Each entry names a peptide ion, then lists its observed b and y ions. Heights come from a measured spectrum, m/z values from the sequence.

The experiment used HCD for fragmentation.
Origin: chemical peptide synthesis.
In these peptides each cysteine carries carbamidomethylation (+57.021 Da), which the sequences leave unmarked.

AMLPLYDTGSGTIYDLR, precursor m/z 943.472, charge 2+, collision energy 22
175.119;6 y(1)
203.085;9 b(2)
288.203;6 y(2)
316.169;6 b(3)
403.230;2 y(3)
413.222;3 b(4)
526.306;3 b(5)
566.293;5 y(4)
689.369;5 b(6)
785.891;100 y(14)++
804.396;2 b(7)
837.446;5 y(7)
842.433;26 y(15)++
905.444;3 b(8)
924.479;3 y(8)
981.500;6 y(9)
1049.497;3 b(10)
1082.548;7 y(10)
1197.575;10 y(11)
1360.638;10 y(12)
1570.775;13 y(14)

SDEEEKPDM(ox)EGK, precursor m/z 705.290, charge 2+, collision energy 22
203.066;14 b(2)
204.134;38 y(2)
461.151;23 b(4)
480.212;35 y(4)
539.740;30 y(9)++
590.194;60 b(5)
595.239;16 y(5)
604.261;100 y(10)++
692.292;93 y(6)
718.289;17 b(6)
820.387;32 y(7)
930.369;33 b(8)
949.430;21 y(8)
1206.447;33 b(10)

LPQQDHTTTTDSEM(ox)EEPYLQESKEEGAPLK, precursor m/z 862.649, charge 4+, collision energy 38
147.113;44 y(1)
211.144;29 b(2)
260.197;17 y(2)
339.203;7 b(3)
357.250;100 y(3)
360.177;5 b(6)++
428.287;12 y(4)
479.764;8 y(9)++
485.308;30 y(5)
530.279;6 y(14)+++
582.288;11 b(5)
614.351;17 y(6)
619.786;16 b(11)++
663.302;12 b(12)++
664.856;16 y(12)++
719.347;20 b(6)
727.823;7 b(13)++
743.393;27 y(7)
746.388;8 y(13)++
794.914;49 y(14)++
801.341;6 b(14)++
820.395;12 b(7)
871.488;12 y(8)
921.442;8 b(8)
958.520;27 y(9)
1087.563;29 y(10)
1105.512;8 y(19)++
1215.622;23 y(11)
1238.565;11 b(11)
1328.706;17 y(12)
1588.822;27 y(14)

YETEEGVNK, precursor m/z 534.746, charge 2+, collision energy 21
147.113;2 y(1)
261.156;6 y(2)
293.113;62 b(2)
360.224;1 y(3)
388.693;4 y(7)++
394.161;7 b(3)
417.246;6 y(4)
453.214;1 y(8)++
523.203;2 b(4)
546.288;8 y(5)
652.246;3 b(5)
675.331;11 y(6)
709.268;1 b(6)
776.378;100 y(7)
808.336;2 b(7)
905.421;10 y(8)
922.379;1 b(8)

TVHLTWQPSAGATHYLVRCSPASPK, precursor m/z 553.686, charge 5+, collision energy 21
147.113;1 y(1)
201.123;1 b(2)
244.166;1 y(2)
276.661;1 b(5)++
338.182;1 b(3)
369.700;5 b(6)++
433.730;14 b(7)++
451.266;1 b(4)
451.729;1 y(8)++
482.256;1 b(8)++
525.772;1 b(9)++
529.608;1 y(14)+++
548.616;3 y(15)+++
552.314;4 b(5)
557.805;1 y(10)++
572.295;4 y(16)+++
601.305;6 y(17)+++
633.656;100 y(18)+++
639.337;1 y(11)++
676.342;1 y(19)+++
707.867;1 y(12)++
727.034;1 b(19)+++
738.393;4 b(6)
758.390;1 y(13)++
822.420;1 y(15)++
857.938;2 y(16)++
866.452;4 b(7)
901.454;1 y(17)++

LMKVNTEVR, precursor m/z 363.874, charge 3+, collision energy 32
175.119;26 y(1)
245.132;1 b(2)
252.642;1 y(4)++
274.187;57 y(2)
373.227;1 b(3)
403.230;15 y(3)
423.246;25 y(7)++
472.295;3 b(4)
488.766;5 y(8)++
504.278;18 y(4)
618.321;64 y(5)
717.389;100 y(6)
845.484;11 y(7)

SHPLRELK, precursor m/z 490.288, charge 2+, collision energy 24
147.113;3 y(1)
225.098;75 b(2)
260.197;5 y(2)
322.151;1 b(3)
360.693;1 b(6)++
378.242;3 y(6)++
417.235;3 b(7)++
446.772;4 y(7)++
545.341;1 y(4)
658.425;1 y(5)
720.379;6 b(6)
755.477;100 y(6)
833.463;4 b(7)

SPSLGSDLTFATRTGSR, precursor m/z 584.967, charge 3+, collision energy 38
175.119;15 y(1)
185.092;44 b(2)
262.151;1 y(2)
272.124;17 b(3)
288.664;1 y(5)++
319.172;4 y(3)
374.707;3 y(7)++
420.220;8 y(4)
448.241;4 y(8)++
498.765;11 y(9)++
555.307;64 y(10)++
612.820;12 y(11)++
656.336;17 y(12)++
667.341;2 b(13)++
677.369;1 y(6)
684.847;100 y(13)++
741.389;35 y(14)++
748.406;2 y(7)
784.905;69 y(15)++
789.892;3 b(16)++
833.431;2 y(16)++
895.474;3 y(8)
996.522;2 y(9)

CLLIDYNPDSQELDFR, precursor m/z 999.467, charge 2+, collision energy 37
175.119;17 y(1)
274.122;81 b(2)
322.187;100 y(2)
387.206;63 b(3)
437.214;6 y(3)
550.298;6 y(4)
615.317;2 b(5)
679.341;3 y(5)
894.432;45 y(7)
1009.458;7 y(8)
1106.511;54 y(9)
1220.554;16 y(10)
1383.618;20 y(11)
1498.645;22 y(12)
1611.729;13 y(13)
1724.813;2 y(14)